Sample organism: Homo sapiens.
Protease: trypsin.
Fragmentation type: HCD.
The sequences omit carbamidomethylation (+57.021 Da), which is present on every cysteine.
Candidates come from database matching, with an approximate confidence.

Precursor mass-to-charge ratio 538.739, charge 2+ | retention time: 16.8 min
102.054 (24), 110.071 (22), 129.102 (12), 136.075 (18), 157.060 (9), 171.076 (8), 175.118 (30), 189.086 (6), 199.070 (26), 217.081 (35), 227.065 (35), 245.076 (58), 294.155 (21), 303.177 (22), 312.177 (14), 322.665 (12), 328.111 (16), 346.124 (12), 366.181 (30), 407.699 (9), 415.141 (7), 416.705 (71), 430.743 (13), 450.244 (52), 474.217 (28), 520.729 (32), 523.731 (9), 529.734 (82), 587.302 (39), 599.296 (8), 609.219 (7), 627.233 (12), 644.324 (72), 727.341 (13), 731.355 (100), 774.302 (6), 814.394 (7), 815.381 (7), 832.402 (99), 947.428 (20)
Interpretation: (ac)-SDTSGHFQR
Estimated confidence: high, 99%
Not ruled out: none in contention
Modifications: acetylation on the N-terminus | Calculated mass: 1075.4683 Da | Share of listed intensity explained: 86% | Protein: Annexin A11 (ANXA11, P50995) | Position in protein: 328-336 | Organism: Homo sapiens | Neutral mass: 1075.463 Da | Stretches of unproven order: none
Peak assignments: {"a1": 102.054, "immonium H": 110.071, "TS-H2O internal": 171.076, "y1": 175.118, "TS internal": 189.086, "a2": 217.081, "b2-H2O": 227.065, "b2": 245.076, "y4++": 294.155, "y2": 303.177, "y5++": 322.665, "b3-H2O": 328.111, "b3": 346.124, "y6++": 366.181, "y7-H2O++": 407.699, "b4-H2O": 415.141, "y7++": 416.705, "y3": 450.244, "y8++": 474.217, "p-H2O++": 529.734, "y4": 587.302, "b6-H2O": 609.219, "b6": 627.233, "y5": 644.324, "y6": 731.355, "b7": 774.302, "y7-H2O": 814.394, "y7-NH3": 815.381, "y7": 832.402, "y8": 947.428}